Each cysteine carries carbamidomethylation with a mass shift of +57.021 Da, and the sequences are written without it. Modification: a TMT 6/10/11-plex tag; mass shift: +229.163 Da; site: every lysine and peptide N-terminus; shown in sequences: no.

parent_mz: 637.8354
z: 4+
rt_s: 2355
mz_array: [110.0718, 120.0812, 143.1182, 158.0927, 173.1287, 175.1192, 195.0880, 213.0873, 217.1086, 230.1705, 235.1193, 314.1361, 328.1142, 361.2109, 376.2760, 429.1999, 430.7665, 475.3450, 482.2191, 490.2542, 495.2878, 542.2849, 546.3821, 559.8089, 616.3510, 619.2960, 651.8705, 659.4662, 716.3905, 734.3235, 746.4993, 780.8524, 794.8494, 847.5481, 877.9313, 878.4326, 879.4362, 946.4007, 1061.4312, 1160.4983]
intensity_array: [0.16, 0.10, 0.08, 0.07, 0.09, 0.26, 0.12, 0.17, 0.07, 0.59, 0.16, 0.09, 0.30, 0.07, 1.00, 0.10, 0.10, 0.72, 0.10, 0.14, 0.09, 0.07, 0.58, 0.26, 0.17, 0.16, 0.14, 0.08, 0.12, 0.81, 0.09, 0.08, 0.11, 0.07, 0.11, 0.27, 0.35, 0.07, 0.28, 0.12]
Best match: MEEDPDDVPHGHITSLAVK
ID confidence: 99%
Chemical formula: C105[13C]8H180N26[15N]2O36S
Calculated monoisotopic mass: 2547.3045 Da
Mass error: +3.1 ppm
Intensity explained: 70%
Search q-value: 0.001
Order not shown by the fragments: P5-D6, P9-H12
Identified fragments: 376.2760 = y1, 475.3450 = y2, 546.3821 = y3, 659.4662 = y4, 746.4993 = y5, 847.5481 = y6, 361.2109 = b1, 490.2542 = b2, 619.2960 = b3, 734.3235 = b4, 946.4007 = b6, 1061.4312 = b7, 1160.4983 = b8, 794.8494 = b12^2, 195.0880 = internal HG, 213.0873 = internal DP, 235.1193 = internal PH, 328.1142 = internal DPD, 429.1999 = internal PHGH, 542.2849 = internal PHGHI, 110.0718 = imm(H), 230.1705 = whole tag

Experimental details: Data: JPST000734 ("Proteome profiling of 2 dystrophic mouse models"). Origin (species): Mus musculus. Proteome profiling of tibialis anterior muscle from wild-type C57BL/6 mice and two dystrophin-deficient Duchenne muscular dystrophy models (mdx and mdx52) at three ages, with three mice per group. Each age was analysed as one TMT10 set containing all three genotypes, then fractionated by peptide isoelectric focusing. For digestion, trypsin was used. Mass spectrometer Q Exactive, fragmentation HCD.